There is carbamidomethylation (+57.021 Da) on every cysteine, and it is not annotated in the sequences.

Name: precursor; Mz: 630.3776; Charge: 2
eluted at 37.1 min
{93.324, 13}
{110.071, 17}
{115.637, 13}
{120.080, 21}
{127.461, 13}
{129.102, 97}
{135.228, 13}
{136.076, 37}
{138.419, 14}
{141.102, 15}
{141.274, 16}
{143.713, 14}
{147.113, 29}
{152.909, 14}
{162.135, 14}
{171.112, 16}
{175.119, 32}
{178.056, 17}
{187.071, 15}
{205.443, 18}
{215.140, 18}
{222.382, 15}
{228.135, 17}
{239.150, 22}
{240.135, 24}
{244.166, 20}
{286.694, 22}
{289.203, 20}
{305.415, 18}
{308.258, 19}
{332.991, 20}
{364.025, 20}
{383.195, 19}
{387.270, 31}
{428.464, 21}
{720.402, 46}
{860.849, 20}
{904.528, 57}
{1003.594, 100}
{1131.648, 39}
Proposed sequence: KQVALFADIVR
How sure: very high, 99%
PTMs: none
Calculated monoisotopic mass: 1258.7398 Da
Explained intensity: 37%
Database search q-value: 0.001
Measured neutral mass: 1258.741 Da
Stretches of unproven order: A4-L5, F6-D8, I9-V10
Identified fragments: y1 175.119; y3 387.270; y6 720.402; y8 904.528; y9 1003.594; y10 1131.648; b2-H2O 239.150; b2-NH3 240.135; imm(F) 120.080

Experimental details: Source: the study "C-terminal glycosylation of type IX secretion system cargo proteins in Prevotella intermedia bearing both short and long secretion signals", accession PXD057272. The sample was prepared from Prevotella intermedia ATCC 25611 = DSM 20706. Experimental condition: strain: ATCC 25611; medium: brain-heart infusion and tryptic soy broth with hemin, vitamin K and cysteine; time: 24 h growth. enzyme=trypsin. The data come from Orbitrap Fusion Lumos.